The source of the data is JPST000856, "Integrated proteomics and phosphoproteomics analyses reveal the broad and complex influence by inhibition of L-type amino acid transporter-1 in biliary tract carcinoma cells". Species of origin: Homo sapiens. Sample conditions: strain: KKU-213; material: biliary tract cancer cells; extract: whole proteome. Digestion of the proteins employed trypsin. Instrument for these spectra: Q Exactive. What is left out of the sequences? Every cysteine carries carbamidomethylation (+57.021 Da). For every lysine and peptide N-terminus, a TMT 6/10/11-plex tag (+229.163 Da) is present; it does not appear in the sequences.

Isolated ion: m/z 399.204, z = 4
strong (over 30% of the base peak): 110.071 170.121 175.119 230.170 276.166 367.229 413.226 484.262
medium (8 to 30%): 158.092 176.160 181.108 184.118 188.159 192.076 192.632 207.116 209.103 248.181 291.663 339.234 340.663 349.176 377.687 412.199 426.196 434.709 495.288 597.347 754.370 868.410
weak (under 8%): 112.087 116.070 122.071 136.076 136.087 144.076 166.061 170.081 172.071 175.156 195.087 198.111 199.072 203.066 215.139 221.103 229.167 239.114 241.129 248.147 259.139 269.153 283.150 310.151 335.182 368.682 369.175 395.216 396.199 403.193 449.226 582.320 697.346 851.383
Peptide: HQSDGNEIAHTR [99%]
PTMs: only the fixed ones | Elemental formula: C62[13C]4H105N22[15N]O23 | Explained intensity: 78% | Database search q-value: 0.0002 | From protein: Signal-induced proliferation-associated 1-like protein 1 (SIPA1L1, O43166) | Position in protein: 1506-1517 | Order not fixed by the main ion series: none
Fragment ions:
- y1, 175.119
- y2, 276.166
- y3, 413.226
- y3²⁺, 207.116
- y4, 484.262
- y5, 597.347
- y8²⁺, 449.226
- b1, 367.229
- b1²⁺, 184.118
- b2, 495.288
- b2²⁺, 248.147
- b3, 582.320
- b3²⁺, 291.663
- b4, 697.346
- b4²⁺, 349.176
- b5, 754.370
- b5²⁺, 377.687
- b6, 868.410
- b6²⁺, 434.709
- y1-NH3, 158.092
- y2-NH3, 259.139
- y3-H2O, 395.216
- y3-NH3, 396.199
- y3-H2O²⁺, 198.111
- b3-NH3²⁺, 283.150
- b4-NH3²⁺, 340.663
- b5-H2O²⁺, 368.682
- b5-NH3²⁺, 369.175
- b6-NH3, 851.383
- b6-NH3²⁺, 426.196
- a1, 339.234
- internal-GN-CO, 144.076
- internal-GN, 172.071
- internal-AH-CO, 181.108
- internal-SD, 203.066
- internal-AH, 209.103
- internal-HT-H2O, 221.103
- internal-HT, 239.114
- internal-AHT, 310.151
- immonium H, 110.071
- immonium R-NH3, 112.087
- whole tag, 230.170